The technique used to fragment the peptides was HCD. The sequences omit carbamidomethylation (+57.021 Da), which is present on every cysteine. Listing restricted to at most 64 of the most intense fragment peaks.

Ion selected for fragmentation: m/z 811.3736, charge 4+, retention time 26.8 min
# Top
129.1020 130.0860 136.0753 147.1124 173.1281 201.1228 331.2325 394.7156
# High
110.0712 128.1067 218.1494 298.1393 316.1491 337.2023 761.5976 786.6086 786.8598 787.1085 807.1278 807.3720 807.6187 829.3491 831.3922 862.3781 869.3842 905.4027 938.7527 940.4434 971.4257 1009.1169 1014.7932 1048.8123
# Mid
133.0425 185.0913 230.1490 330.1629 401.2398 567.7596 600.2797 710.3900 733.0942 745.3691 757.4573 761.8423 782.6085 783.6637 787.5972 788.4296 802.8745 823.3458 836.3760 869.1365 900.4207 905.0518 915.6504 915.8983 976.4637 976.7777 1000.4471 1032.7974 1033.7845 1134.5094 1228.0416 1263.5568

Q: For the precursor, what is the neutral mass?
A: 3241.465 Da, which is the difference m/z − 1.00728 multiplied by 4.

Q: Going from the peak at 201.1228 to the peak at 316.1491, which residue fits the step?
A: The gap equals 115.0263 and corresponds to aspartate (D), which has a residue mass of 115.0269.

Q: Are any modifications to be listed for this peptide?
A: Nope.

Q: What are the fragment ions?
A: {"y1": 147.1124, "y2": 218.1494, "y3": 331.2325, "y6++": 337.2023, "y7": 788.4296, "y7++": 394.7156, "y10": 1134.5094, "y10++": 567.7596, "y11": 1263.5568, "y13++": 745.3691, "y14++": 802.8745, "y15++": 831.3922, "y16+++": 600.2797, "y20+++": 783.6637, "y21+++": 829.3491, "y22+++": 862.3781, "y24+++": 938.7527, "y25+++": 976.4637, "y26+++": 1014.7932, "y27++++": 786.6086, "b2": 201.1228, "b3": 316.1491, "b7": 757.4573, "b21++": 1228.0416, "b25+++": 971.4257, "b26+++": 1009.1169, "b27+++": 1032.7974, "y1-H2O": 129.1020, "y1-NH3": 130.0860, "b3-H2O": 298.1393, "a2": 173.1281, "precursor-NH3++++": 807.1278, "internal TK": 230.1490, "internal TDL": 330.1629, "H immonium": 110.0712, "C(cam) immonium": 133.0425, "y27++++ 13C": 786.8598, "y27++++ 13C2": 787.1085, "precursor-NH3++++ 13C": 807.3720, "precursor-NH3++++ 13C2": 807.6187}

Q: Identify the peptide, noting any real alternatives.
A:
  VTDLTKVHTECCHGDLLECADDRADLAK (90%)